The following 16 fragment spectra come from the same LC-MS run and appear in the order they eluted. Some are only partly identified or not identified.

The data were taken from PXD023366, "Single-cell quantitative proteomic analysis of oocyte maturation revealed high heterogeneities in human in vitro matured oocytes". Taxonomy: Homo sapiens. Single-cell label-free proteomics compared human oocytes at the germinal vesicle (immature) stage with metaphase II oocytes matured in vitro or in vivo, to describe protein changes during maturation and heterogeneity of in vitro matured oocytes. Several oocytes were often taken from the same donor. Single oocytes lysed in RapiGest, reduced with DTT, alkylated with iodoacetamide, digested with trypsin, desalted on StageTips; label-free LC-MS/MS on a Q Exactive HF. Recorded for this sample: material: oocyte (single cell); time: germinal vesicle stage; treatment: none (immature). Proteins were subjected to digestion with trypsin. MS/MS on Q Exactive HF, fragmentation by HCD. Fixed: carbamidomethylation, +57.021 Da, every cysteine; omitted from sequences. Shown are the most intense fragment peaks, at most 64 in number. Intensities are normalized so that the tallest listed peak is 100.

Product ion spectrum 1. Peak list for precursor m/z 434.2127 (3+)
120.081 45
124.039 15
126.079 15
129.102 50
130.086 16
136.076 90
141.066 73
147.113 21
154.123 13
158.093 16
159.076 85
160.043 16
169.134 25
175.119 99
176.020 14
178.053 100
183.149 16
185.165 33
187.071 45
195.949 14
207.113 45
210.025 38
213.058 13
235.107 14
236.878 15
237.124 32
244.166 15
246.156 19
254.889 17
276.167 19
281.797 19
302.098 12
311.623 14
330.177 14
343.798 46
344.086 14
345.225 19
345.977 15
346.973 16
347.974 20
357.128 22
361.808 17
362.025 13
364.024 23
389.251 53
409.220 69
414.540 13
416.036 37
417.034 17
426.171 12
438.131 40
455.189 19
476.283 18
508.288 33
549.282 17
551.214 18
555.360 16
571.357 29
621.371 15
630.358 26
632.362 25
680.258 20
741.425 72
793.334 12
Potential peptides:
* VRELELVYAR and an iron(III) ion in place of three protons (+52.911 Da), position not fixed by the fragments (90%)
Protein's organism: Homo sapiens
Fragment assignments: b2-NH3^2 120.081; immonium Y 136.076; y1-NH3 158.093; y1 175.119; y2 246.156; y3 409.220; b3 438.131; y4 508.288; b4 551.214; y5 621.371; b5 680.258; b6 793.334

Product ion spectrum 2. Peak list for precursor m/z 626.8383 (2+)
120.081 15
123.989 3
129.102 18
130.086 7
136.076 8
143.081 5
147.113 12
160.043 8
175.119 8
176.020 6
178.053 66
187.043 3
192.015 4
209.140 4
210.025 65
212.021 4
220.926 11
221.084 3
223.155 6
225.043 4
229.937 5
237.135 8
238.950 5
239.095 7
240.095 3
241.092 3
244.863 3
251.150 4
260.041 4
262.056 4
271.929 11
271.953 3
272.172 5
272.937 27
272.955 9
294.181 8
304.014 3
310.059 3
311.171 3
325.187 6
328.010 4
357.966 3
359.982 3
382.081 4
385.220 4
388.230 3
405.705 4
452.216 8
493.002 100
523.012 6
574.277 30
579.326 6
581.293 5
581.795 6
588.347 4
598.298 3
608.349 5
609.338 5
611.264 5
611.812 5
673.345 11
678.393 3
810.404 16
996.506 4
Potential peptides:
* AALSVHVPGMNR as its M+1 isotope (99%)
Protein's organism: Homo sapiens
Fragment assignments: b2 143.081; y1 175.119; b4-H2O 325.187; b8^2 388.230; y7^2 405.705; y5 574.277; b6 579.326; y6 673.345; b7 678.393; y7 810.404; y9 996.506

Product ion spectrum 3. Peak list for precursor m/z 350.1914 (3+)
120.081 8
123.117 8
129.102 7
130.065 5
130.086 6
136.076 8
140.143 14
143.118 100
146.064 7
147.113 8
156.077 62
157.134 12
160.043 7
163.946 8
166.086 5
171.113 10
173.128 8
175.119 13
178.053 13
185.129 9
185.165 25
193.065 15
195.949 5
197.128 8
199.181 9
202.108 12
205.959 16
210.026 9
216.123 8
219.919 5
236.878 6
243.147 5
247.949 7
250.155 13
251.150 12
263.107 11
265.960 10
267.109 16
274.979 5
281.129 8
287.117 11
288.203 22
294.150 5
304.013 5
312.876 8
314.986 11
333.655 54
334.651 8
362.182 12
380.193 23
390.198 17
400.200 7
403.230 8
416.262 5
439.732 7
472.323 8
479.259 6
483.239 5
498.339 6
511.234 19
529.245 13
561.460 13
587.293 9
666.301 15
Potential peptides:
* GIVLHELMH (99%)
Protein's organism: Homo sapiens
Specificity: one end was not made by the enzyme
Fragment assignments: a2 143.118; y1 156.077; b2 171.113; y2 287.117; y5^2 333.655; int LHE-H2O 362.182; int LHE 380.193; y6^2 390.198; y3 400.200; y7^2 439.732; int VLHE 479.259; y4-H2O 511.234; y4 529.245; y5 666.301

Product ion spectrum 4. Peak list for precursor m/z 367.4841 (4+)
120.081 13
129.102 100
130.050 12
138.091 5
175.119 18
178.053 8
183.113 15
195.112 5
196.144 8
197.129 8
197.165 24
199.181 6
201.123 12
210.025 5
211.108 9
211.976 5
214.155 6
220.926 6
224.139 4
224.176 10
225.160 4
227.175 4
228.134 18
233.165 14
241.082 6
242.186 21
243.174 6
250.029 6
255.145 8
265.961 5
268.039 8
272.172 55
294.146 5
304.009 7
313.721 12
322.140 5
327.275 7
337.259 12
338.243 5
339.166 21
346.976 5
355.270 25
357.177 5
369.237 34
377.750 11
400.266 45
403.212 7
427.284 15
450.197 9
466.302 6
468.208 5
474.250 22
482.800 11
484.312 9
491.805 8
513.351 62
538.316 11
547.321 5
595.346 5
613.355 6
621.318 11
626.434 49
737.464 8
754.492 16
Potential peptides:
* KLLEEVQLLKPR as its M+1 isotope (99%)
Protein's organism: Homo sapiens
Fragment assignments: y1 175.119; int LL-CO 199.181; b2-H2O 224.176; b2-NH3 225.160; int LL 227.175; int VQ 228.134; b2 242.186; y2-NH3 255.145; y2 272.172; y5^2 313.721; a3 327.275; b3-H2O 337.259; b3-NH3 338.243; int EVQ-H2O 339.166; b3 355.270; int EVQ 357.177; y6-NH3^2 369.237; y6^2 377.750; y3 400.266; y7^2 427.284; b4-H2O 466.302; y8-H2O^2 482.800; b4 484.312; y8^2 491.805; y4 513.351; y9-H2O^2 547.321; b5-H2O 595.346; b5 613.355; y5 626.434; y6-NH3 737.464; y6 754.492

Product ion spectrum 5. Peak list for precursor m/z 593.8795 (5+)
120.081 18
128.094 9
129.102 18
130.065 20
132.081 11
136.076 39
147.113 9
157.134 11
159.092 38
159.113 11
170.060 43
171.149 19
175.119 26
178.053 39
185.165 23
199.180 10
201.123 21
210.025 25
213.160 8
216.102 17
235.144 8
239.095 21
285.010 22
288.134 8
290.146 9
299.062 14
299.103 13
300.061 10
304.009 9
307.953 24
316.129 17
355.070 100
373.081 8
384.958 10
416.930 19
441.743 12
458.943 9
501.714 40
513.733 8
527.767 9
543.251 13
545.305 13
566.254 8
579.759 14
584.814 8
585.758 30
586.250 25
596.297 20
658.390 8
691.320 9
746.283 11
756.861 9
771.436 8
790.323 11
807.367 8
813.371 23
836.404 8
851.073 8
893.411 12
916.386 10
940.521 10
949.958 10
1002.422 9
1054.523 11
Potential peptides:
* WEVISDEHAIDSAGTYHGDSHLQLER (90%)
Specificity: one end was not made by the enzyme
Fragment assignments: immonium Y 136.076; immonium W 159.092; y1 175.119; a2 288.134; b2 316.129; y7^2 441.743; y9^2 527.767; y4 545.305; y10^2 596.297; y5 658.390; y13^2 756.861; y22^3 813.371; y23^3 851.073; y16^2 893.411; y17^2 949.958; y9 1054.523

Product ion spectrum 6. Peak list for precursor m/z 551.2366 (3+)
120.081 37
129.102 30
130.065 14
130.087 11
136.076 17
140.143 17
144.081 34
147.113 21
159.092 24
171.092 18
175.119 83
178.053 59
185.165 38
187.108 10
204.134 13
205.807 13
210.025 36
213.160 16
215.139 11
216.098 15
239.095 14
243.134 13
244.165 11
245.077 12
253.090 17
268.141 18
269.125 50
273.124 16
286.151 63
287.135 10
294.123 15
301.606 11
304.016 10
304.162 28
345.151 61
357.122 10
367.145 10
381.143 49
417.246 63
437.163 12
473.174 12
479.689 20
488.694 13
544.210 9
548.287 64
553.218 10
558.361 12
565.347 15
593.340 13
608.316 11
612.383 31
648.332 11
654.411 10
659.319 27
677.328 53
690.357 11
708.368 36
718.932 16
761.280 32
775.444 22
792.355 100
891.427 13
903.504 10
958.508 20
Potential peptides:
* ERPPLDVDEMLER, carrying an iron(III) ion in place of three protons (+52.911 Da) at an undetermined site (90%)
Protein's organism: Homo sapiens
Fragment assignments: y1 175.119; int LE-CO 215.139; int LE 243.134; int DE 245.077; b2-H2O 268.141; b2-NH3 269.125; b2 286.151; y2-NH3 287.135; y2 304.162; b6^2 381.143; y3 417.246; y4 548.287; a5 565.347; b5 593.340; y5-H2O 659.319; y5 677.328; b6 761.280; y6 792.355; y7 891.427

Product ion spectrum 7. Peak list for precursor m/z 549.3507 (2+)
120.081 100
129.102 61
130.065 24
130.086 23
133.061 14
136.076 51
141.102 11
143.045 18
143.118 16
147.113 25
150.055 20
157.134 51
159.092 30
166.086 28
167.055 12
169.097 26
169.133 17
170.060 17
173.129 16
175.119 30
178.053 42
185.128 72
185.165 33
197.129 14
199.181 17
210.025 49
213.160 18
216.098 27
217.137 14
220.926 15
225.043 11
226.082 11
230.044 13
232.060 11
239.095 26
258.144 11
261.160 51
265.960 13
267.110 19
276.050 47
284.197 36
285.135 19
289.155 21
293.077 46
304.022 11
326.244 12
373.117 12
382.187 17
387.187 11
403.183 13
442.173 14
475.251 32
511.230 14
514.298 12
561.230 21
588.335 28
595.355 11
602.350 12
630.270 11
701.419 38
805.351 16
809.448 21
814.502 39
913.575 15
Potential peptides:
* ALVLLIAQEK (99%)
Protein's organism: Homo sapiens
Specificity: one end was not made by the enzyme
Fragment assignments: y1-H2O 129.102; y1-NH3 130.086; y1 147.113; a2 157.134; b2 185.128; y2-H2O 258.144; b3 284.197; int LVL 326.244; y3-NH3 387.187; y4 475.251; y5 588.335; y6 701.419; y7 814.502; y8 913.575

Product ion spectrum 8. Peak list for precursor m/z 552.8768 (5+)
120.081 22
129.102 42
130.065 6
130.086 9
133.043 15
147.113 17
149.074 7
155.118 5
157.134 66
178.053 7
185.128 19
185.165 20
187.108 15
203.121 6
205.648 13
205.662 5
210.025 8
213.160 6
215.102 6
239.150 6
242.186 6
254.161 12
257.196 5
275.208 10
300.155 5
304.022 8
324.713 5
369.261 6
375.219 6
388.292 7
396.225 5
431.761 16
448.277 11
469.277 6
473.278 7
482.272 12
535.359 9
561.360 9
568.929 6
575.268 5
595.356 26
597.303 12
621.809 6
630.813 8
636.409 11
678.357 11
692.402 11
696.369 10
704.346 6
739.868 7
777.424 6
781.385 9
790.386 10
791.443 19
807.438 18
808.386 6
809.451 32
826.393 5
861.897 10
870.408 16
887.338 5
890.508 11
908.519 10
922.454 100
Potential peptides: no peptide assigned

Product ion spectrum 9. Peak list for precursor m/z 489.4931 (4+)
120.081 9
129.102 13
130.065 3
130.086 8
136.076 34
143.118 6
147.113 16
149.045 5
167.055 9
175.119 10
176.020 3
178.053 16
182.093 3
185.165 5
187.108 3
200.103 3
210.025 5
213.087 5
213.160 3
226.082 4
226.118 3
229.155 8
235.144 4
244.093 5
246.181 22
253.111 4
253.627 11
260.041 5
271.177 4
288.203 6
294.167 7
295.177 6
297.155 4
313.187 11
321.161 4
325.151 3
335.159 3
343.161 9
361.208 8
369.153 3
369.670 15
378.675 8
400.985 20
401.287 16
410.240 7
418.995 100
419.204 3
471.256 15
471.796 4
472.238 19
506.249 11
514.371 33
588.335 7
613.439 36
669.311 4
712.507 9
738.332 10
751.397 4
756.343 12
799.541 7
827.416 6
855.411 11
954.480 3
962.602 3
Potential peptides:
* QAIPLDENEGIYVQDVK with an aluminium ion in place of three protons (+23.958 Da); the site is not settled (90%)
Protein's organism: Homo sapiens
Fragment assignments: y1-H2O 129.102; y1-NH3 130.086; immonium Y 136.076; y1 147.113; b2-H2O 182.093; b2 200.103; y2-NH3 229.155; y2 246.181; b3-H2O 295.177; b3 313.187; int VQD 343.161; y3 361.208; b4 410.240; y4-H2O 471.256; y4-NH3 472.238; y5 588.335; y6 751.397

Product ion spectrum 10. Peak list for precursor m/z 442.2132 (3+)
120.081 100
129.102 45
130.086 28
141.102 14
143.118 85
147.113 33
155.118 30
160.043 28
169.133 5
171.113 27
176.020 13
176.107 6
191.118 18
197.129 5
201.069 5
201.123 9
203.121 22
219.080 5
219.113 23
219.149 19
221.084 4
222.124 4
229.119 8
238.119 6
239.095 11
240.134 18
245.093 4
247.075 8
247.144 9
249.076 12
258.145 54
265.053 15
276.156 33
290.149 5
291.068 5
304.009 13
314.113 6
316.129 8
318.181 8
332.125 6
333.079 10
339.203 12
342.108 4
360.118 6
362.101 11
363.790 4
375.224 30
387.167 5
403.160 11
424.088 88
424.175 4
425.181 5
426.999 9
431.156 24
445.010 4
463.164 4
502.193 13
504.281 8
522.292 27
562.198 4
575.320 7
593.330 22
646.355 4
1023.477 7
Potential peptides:
* AVMD[Dehydrated]DFAAFVEK (40%)
* AVMDD[Dehydrated]FAAFVEK (40%)
Localization is not certain.
Protein's organism: Homo sapiens
Fragment assignments (first sequence): immonium F 120.081; y1-H2O 129.102; y1-NH3 130.086; a2 143.118; y1 147.113; b2 171.113; int FA-CO 191.118; int VE-CO 201.123; int FA 219.113; int FV-CO 219.149; int VE 229.119; int FV 247.144; y2-H2O 258.145; y2 276.156; int FAA 290.149; int AFV 318.181; int D[Dehydrated]DF 360.118; y3 375.224; int D[Dehydrated]DFA 431.156; y4-H2O 504.281; y4 522.292; y5-H2O 575.320; y5 593.330; y6-H2O 646.355; y9 1023.477

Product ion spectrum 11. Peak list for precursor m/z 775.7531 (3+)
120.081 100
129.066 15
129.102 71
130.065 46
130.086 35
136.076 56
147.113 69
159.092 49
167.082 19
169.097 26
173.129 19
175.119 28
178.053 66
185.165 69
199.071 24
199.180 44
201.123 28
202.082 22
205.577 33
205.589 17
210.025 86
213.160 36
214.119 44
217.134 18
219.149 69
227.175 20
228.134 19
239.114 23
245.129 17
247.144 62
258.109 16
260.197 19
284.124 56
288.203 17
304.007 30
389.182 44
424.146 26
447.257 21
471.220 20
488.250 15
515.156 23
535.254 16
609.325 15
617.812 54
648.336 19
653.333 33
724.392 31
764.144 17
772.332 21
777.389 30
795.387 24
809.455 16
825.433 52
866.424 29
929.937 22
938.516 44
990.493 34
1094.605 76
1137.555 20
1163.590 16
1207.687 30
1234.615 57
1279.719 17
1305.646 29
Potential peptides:
* VNSTMLNQDLIGVLTGNQHLR as its M+2 isotope (85%)
Protein's organism: Homo sapiens
Fragment assignments: y1 175.119; b2 214.119; b3-NH3 284.124; y2 288.203; y6 724.392; y7 825.433; y8 938.516; y10 1094.605; y11 1207.687

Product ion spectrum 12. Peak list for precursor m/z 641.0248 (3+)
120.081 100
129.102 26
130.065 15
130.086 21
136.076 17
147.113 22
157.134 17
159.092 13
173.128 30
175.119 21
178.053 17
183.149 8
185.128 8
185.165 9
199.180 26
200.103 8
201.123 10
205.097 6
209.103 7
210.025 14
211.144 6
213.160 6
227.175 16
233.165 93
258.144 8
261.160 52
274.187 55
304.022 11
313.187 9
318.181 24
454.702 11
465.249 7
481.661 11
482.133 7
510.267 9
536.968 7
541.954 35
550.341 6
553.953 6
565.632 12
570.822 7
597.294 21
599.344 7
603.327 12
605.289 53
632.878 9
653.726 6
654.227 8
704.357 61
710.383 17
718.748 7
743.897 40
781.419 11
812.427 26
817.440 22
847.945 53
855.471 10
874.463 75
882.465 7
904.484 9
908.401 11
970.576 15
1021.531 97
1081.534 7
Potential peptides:
* ILAHGELVLATAISSFTR with a sodium ion in place of a proton (+21.982 Da); the site is not settled (90%)
Protein's organism: Homo sapiens
Fragment assignments: immonium F 120.081; y1 175.119; a2 199.180; b2 227.175; y4 510.267; y15^3 541.954; y16^3 565.632; b11^2 570.822; y5 597.294; y17^3 603.327; y6 710.383; y14^2 743.897; y7 781.419; y15^2 812.427; y16^2 847.945; b8 855.471; y8 882.465; y17^2 904.484

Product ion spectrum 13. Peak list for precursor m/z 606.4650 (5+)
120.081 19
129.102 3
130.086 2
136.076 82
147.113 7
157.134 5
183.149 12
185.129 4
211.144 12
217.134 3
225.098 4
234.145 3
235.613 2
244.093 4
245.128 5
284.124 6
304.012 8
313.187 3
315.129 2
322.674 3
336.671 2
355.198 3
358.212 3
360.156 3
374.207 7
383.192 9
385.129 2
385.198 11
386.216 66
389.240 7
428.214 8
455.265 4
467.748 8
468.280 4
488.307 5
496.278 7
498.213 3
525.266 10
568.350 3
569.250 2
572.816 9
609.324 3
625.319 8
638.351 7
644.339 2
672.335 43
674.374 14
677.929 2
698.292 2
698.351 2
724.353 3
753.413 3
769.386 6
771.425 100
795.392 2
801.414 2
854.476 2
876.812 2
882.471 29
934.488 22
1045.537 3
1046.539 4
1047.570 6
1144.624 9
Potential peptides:
* SHCIAEVENDEM[Oxidation]PADLPSLAADFVESK, carrying a calcium ion in place of two protons (+37.947 Da) at an undetermined site (40%)
Fragment assignments: immonium F 120.081; y1-H2O 129.102; y1-NH3 130.086; y1 147.113; b2 225.098; y2 234.145; b3 385.129; b4 498.213; y10-NH3^2 525.266; b5 569.250; y5 609.324; b6 698.292; y6 724.353; y7 795.392; b15^2 876.812

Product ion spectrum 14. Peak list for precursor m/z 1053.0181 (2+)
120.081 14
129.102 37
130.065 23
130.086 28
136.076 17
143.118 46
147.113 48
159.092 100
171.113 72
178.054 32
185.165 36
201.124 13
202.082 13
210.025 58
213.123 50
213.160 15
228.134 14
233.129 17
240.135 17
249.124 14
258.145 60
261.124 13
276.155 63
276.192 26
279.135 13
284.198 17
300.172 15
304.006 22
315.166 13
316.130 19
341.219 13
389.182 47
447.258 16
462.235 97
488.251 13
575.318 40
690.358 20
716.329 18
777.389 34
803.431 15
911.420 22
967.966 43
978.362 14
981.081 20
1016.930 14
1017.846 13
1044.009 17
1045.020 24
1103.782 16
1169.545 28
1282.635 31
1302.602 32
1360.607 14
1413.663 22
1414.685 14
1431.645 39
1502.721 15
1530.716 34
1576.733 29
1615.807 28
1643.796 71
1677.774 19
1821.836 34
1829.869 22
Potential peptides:
* AVIGSTYMLTQDEVLWEK, carrying a sodium ion in place of a proton (+21.982 Da) at an undetermined site (90%)
Protein's organism: Homo sapiens
Fragment assignments: y1-H2O 129.102; y1-NH3 130.086; immonium Y 136.076; a2 143.118; y1 147.113; immonium W 159.092; b2 171.113; int VI-CO 185.165; int VI 213.160; y2-H2O 258.145; y2 276.155; b3 284.198; int LW 300.172; int WE 316.130; b4 341.219; y3 462.235; y4 575.318; y6 803.431; y15^2 911.420; y16^2 967.966; parent-H2O^2 1044.009; y9 1169.545; y10 1282.635; b12 1302.602; y11 1413.663; b13 1431.645; a14 1502.721; b14 1530.716; y12 1576.733; a15 1615.807; b15 1643.796; y13 1677.774; y15 1821.836; b16 1829.869

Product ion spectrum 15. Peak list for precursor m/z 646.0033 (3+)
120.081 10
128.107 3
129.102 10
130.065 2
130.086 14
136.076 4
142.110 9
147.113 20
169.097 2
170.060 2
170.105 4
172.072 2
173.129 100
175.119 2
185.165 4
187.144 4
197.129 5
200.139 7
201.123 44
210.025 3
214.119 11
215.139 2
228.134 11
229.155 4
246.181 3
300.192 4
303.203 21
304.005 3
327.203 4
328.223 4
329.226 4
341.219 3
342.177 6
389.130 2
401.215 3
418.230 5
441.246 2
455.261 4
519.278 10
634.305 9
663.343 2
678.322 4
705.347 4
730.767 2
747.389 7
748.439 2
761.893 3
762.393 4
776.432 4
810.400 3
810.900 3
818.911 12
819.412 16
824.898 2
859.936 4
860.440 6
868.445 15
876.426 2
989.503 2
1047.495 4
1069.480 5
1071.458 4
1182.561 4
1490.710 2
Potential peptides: no confident match

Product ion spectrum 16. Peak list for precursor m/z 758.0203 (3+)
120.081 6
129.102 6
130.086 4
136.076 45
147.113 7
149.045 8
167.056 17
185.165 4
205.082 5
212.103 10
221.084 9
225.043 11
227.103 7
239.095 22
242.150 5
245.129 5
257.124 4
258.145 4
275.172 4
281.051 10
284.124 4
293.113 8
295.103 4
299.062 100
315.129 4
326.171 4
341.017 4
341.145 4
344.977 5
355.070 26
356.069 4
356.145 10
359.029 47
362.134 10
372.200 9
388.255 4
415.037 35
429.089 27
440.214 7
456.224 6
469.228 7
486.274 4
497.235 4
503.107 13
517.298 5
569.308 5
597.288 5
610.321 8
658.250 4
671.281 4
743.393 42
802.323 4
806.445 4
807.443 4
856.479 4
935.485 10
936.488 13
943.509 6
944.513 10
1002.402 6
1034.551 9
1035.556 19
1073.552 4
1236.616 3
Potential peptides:
* ICPQDGMEAIPNPFIQQQDA (60%)
Fragment assignments: immonium F 120.081; y2 205.082; y3-H2O 315.129; b6 671.281; b7 802.323; b9 1002.402